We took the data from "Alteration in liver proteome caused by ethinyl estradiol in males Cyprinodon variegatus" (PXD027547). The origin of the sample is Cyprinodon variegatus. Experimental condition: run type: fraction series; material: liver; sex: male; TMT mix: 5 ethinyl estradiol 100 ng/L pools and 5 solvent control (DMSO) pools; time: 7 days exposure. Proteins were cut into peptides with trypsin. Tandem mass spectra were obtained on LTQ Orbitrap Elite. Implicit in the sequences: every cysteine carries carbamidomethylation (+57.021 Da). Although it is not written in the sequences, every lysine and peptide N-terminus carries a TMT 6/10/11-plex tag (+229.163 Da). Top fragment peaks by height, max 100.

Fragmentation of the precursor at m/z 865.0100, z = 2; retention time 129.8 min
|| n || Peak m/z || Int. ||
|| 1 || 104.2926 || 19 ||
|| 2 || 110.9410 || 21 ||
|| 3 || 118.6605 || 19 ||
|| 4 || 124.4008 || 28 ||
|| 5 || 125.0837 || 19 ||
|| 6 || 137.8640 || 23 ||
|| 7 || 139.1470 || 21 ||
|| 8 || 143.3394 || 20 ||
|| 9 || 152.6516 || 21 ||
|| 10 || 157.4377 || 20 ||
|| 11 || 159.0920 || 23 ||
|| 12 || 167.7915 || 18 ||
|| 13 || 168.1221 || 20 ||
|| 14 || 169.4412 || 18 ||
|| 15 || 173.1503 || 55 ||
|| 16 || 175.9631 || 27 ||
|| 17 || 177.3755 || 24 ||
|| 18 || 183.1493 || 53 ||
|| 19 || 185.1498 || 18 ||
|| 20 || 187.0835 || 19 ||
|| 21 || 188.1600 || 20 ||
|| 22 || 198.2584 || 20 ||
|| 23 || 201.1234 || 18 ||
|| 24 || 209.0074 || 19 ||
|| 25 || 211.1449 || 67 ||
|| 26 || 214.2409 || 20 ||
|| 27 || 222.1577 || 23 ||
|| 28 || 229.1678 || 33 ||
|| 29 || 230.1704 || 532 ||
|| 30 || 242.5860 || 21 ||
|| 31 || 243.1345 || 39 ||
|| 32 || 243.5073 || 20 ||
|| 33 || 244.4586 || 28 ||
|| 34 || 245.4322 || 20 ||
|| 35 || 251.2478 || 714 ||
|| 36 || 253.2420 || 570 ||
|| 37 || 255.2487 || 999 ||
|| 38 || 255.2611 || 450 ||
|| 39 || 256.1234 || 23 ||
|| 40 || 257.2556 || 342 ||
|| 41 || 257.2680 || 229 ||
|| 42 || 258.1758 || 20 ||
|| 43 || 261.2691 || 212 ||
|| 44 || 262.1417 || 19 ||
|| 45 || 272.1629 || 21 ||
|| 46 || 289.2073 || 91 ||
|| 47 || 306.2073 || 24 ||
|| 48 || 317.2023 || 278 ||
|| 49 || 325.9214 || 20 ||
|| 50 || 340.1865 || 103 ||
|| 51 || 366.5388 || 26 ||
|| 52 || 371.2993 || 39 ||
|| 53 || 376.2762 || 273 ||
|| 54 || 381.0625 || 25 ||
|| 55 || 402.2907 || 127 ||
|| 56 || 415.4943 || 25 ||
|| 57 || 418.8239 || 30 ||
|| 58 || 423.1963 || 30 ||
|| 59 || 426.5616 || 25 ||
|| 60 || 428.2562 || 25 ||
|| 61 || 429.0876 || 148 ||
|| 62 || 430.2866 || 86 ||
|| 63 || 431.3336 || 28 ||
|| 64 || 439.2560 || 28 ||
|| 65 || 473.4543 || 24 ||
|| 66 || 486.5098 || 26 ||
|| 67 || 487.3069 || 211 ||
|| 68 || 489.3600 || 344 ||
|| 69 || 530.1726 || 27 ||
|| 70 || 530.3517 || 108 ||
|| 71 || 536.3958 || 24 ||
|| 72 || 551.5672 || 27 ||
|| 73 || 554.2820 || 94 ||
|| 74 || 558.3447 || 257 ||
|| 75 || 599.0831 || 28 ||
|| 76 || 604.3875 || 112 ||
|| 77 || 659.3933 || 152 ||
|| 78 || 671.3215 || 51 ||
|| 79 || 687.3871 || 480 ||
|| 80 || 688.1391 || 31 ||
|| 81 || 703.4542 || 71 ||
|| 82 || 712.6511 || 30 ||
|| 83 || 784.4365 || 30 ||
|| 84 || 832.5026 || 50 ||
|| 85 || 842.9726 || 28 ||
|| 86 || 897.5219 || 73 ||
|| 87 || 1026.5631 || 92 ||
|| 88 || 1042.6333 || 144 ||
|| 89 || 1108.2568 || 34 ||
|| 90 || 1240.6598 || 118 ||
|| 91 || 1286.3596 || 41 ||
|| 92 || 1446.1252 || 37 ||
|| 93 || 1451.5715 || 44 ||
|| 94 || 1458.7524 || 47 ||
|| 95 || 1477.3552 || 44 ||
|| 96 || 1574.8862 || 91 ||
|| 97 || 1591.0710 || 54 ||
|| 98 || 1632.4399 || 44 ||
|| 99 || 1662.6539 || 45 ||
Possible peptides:
#1 SLGAEPLEVDIK (confidence 99%)
Molecular formula: C72[13C]8H135N15[15N]2O24
Calculated monoisotopic mass: 1728.0075 Da
Intensity explained: 41%
Cleavages seen: 11 of 11
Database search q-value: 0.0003
Protein match: NAD(P) transhydrogenase, mitochondrial (A0A3Q2D1J0)
Position in protein: 269-280
Observed mass: 1728.005 Da
Residues whose order the peaks leave open: none
Fragment matches: 230.1704 [whole tag], 289.2073 [a1], 317.2023 [b1], 340.1865 [int EPL], 376.2762 [y1], 402.2907 [a2], 430.2866 [b2], 439.2560 [int PLEV], 487.3069 [b3], 489.3600 [y2], 530.3517 [a4], 554.2820 [int PLEVD], 558.3447 [b4], 604.3875 [y3], 659.3933 [a5], 687.3871 [b5], 703.4542 [y4], 784.4365 [b6], 832.5026 [y5], 897.5219 [b7], 1026.5631 [b8], 1042.6333 [y7], 1240.6598 [b10]